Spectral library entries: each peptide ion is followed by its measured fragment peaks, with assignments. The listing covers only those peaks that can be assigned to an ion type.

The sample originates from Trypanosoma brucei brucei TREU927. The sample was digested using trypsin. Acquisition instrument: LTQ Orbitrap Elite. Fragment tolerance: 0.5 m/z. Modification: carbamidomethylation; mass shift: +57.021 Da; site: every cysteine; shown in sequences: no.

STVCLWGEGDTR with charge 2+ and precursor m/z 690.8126
```
m=276.2 i=21 = y2;
m=448.3 i=28 = y4 or b4;
m=561.3 i=14 = b5;
m=577.4 i=22 = y5;
m=596.7 i=35 = y10++;
m=634.3 i=100 = y6;
m=638.5 i=13 = y11-H2O++;
m=682.0 i=63 = parent-H2O++;
m=729.5 i=24 = b6-H2O;
m=747.5 i=20 = b6;
m=786.3 i=14 = b7-H2O;
m=820.4 i=65 = y7;
m=933.5 i=33 = y8 or b8;
m=1093.6 i=25 = y9
```
Confidence in the match: 99%

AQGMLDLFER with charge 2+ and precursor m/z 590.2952
```
m=183.2 i=12 = b2-NH3;
m=200.1 i=31 = b2;
m=257.1 i=19 = b3;
m=304.2 i=11 = y2;
m=388.2 i=16 = b4;
m=451.2 i=25 = y3;
m=484.3 i=8 = b5-NH3;
m=501.3 i=10 = b5;
m=555.0 i=22 = y9++;
m=564.2 i=30 = y4;
m=581.5 i=34 = parent-H2O++;
m=616.3 i=9 = b6;
m=679.4 i=55 = y5;
m=680.4 i=15 = y5 isotope;
m=729.4 i=7 = b7;
m=792.5 i=58 = y6;
m=793.5 i=21 = y6 isotope;
m=923.5 i=9 = y7;
m=980.5 i=100 = y8;
m=981.6 i=40 = y8 isotope
```
Confidence in the match: 99%

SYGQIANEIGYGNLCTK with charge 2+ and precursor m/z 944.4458
```
m=521.2 i=11 = y4 or a5;
m=692.4 i=39 = y6;
m=810.6 i=14 = y15-H2O++;
m=846.4 i=20 = b8-NH3;
m=855.5 i=22 = y7;
m=912.5 i=100 = y8;
m=913.5 i=15 = y8 isotope;
m=976.7 i=18 = b9;
m=1025.6 i=37 = y9;
m=1154.7 i=18 = y10;
m=1196.7 i=15 = b11;
m=1268.6 i=33 = y11;
m=1339.8 i=36 = y12;
m=1452.7 i=17 = y13
```
Confidence in the match: 99%

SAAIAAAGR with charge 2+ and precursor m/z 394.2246
```
m=131.1 i=5 = a2;
m=159.1 i=12 = b2;
m=175.1 i=7 = y1;
m=230.1 i=11 = b3;
m=232.2 i=7 = y2;
m=303.1 i=7 = y3;
m=315.2 i=14 = y7++ or a4;
m=343.2 i=28 = b4;
m=374.2 i=24 = y4;
m=384.9 i=100 = parent-H2O++;
m=414.3 i=10 = b5;
m=445.3 i=61 = y5;
m=446.3 i=8 = y5 isotope;
m=485.3 i=7 = b6;
m=556.3 i=5 = b7;
m=558.4 i=12 = y6;
m=629.4 i=13 = y7;
m=630.4 i=6 = y7 isotope
```
Confidence in the match: 99%